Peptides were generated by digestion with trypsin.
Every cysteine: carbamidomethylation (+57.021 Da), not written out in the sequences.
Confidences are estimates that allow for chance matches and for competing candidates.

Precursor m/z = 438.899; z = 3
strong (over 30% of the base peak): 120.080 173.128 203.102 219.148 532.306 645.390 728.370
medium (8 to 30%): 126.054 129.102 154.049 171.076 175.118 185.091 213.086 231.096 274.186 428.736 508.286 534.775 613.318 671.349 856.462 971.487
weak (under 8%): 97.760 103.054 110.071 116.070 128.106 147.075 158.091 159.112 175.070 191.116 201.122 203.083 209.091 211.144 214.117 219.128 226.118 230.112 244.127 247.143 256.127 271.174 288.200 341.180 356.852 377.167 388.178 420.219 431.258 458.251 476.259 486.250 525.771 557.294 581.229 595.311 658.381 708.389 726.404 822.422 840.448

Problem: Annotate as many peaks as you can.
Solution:
175.118	y1 +R
274.186	y2 +V
508.286	y4 +SF
671.349	y5 +Y
728.370	y6 +G
856.462	y7 +K
428.736	y7(2+)
971.487	y8 +D
486.250	y8(2+)
534.775	y9(2+) +P
356.852	y9(3+)
247.143	b2 +VF
158.091	y1-17
420.219	y7-17(2+)
525.771	y9-18(2+)
219.148	a2
185.091	int. PD-28
213.086	int. PD
244.127	int. DK
341.180	int. PDK
120.080	imm. F

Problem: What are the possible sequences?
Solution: {"VFPDKGYSFVR": "high, 99%"}